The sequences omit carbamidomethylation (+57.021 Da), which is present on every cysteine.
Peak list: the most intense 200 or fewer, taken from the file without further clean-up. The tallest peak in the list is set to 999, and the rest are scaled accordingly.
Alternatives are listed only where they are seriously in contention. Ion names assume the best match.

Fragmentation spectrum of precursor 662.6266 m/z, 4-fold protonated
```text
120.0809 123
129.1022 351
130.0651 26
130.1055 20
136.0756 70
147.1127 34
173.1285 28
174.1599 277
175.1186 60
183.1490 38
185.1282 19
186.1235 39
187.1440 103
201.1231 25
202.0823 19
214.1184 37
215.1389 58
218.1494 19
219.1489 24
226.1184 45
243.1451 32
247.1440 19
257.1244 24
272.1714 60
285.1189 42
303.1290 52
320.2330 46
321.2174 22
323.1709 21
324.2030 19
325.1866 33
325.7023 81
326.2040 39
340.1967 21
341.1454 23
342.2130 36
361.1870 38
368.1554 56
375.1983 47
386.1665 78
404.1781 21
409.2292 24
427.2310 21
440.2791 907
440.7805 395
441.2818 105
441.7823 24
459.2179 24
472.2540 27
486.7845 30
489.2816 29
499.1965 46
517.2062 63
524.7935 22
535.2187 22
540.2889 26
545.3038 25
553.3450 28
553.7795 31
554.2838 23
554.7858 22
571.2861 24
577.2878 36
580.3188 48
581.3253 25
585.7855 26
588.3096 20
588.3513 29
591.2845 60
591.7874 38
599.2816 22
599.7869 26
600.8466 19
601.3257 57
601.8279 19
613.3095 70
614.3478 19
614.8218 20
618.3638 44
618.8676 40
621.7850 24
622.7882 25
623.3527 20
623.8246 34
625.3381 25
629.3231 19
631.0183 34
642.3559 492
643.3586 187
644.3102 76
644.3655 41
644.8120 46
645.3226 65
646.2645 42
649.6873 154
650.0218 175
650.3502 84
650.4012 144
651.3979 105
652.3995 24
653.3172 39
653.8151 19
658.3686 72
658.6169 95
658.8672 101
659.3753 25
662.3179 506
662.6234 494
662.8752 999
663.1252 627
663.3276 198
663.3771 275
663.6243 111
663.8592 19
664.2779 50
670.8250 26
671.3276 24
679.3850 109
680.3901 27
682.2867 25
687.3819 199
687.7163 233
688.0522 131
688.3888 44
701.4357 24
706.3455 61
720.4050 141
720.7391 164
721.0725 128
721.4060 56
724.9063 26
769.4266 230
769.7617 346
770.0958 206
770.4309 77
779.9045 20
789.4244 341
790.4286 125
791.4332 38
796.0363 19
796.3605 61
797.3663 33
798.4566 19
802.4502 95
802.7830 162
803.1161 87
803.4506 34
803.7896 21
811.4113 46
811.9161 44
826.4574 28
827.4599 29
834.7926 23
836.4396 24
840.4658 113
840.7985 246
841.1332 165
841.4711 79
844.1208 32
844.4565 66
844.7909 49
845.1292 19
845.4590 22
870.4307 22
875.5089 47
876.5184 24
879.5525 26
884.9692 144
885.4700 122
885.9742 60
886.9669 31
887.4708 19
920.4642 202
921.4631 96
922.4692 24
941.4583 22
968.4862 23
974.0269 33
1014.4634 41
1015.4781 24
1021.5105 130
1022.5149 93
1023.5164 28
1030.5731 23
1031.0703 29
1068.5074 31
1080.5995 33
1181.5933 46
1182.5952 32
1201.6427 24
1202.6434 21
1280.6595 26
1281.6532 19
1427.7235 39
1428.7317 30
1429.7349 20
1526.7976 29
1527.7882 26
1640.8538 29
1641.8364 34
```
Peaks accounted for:
175.1186	y1 +R
879.5525	y8
440.2791	y8^2
618.3638	y11^2 +QID
802.4502	y14^2 +RPD
974.0269	y18^2
649.6873	y18^3
1030.5731	y19^2 +I
687.3819	y19^3
720.4050	y20^3 +V
769.4266	y21^3 +F
840.4658	y23^3 +NV
243.1451	b2 +KN
342.2130	b3 +V
489.2816	b4 +F
588.3513	b5 +V
701.4357	b6 +I
600.8466	b11^2
827.4599	b15^2
884.9692	b16^2 +D
226.1184	b2-17
324.2030	b3-18
325.1866	b3-17
472.2540	b4-17
658.3686	precursor-17^4
662.6234	precursor^4
341.1454	internal PDQ
361.1870	internal NVF
120.0809	immonium F
440.7805	y8^2+i
441.2818	y8^2+2i
441.7823	y8^2+3i
618.8676	y11^2+i
650.0218	y18^3+i
650.3502	y18^3+2i
658.6169	precursor-17^4+i
658.8672	precursor-17^4+2i
662.8752	precursor^4+i
663.1252	precursor^4+2i
663.3771	precursor^4+3i
687.7163	y19^3+i
688.0522	y19^3+2i
688.3888	y19^3+3i
720.7391	y20^3+i
721.0725	y20^3+2i
721.4060	y20^3+3i
769.7617	y21^3+i
770.0958	y21^3+2i
770.4309	y21^3+3i
840.7985	y23^3+i
841.1332	y23^3+2i
841.4711	y23^3+3i
885.4700	b16^2+i
885.9742	b16^2+2i
1031.0703	y19^2+i
Proposed peptide: KNVFVIGATNRPDQIDPALLRPGR
Probability: 90%
PTMs: none
Chemical formula: C117H195N37O33
Error: +2.1 ppm
Matched intensity: 51%
Backbone bonds with an ion: 12 of 23
Protein: AAA family ATPase (CDC48, Q59WG3)
Protein's organism: Candida albicans
Observed mass: 2646.477 Da
Stretches of unproven order: G7-N10, P12-D13, Q14-I15, P17-G23

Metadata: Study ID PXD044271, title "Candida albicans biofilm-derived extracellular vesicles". Source organism: Candida albicans. Conditions of this sample: strain: SC5314; material: biofilm-derived extracellular vesicles; medium: RPMI 1640 with HEPES; time: 48 h biofilm growth. Proteins were cut into peptides with trypsin. Instrument = Q Exactive HF.